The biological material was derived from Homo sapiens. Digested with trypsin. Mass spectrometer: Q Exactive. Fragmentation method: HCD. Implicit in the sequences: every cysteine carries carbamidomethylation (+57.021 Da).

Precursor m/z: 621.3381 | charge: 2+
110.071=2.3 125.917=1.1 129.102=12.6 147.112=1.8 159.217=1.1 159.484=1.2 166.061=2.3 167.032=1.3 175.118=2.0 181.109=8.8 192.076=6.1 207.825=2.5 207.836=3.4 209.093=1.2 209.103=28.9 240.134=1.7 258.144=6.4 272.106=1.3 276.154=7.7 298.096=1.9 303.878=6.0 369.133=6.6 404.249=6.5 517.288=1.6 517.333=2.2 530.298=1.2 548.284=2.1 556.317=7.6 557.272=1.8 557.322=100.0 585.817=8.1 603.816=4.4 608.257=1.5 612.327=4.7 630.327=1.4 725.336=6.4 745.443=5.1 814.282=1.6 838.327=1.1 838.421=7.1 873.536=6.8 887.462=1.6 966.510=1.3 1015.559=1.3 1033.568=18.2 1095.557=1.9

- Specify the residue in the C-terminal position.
  Lysine, symbol K.

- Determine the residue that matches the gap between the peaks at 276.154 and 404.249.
  The gap is 128.095, which matches lysine (K), residue mass 128.095.

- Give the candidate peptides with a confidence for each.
  AHCKEVIKEK (99%)

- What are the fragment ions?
  Imm-H at 110.071; y1-18 at 129.102; y1 at 147.112; a2 at 181.109; b2 at 209.103; y2-18 at 258.144; y2 at 276.154; HC internal at 298.096; b3 at 369.133; y3 at 404.249; y8^2+ at 517.288; y4 at 517.333; b9^2+ at 548.284; y9^2+ at 585.817; b5-18 at 608.257; precursor-18^2+ at 612.327; b6 at 725.336; y6 at 745.443; b7 at 838.421; y7 at 873.536; b8 at 966.510; y8-18 at 1015.559; y8 at 1033.568; b9 at 1095.557

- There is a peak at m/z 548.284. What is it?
  m/z 548.284 is b9^2+: the first 9 residues (AHCKEVIKE), charge 2+.

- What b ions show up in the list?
  b2, b3, b6, b7, b8 and b9.

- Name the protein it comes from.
  Transcription and mRNA export factor ENY2 (ENY2, Q9NPA8), residues 48 to 57.

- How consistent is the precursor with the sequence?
  Theory gives m/z 621.3372; the error is then +1.5 ppm.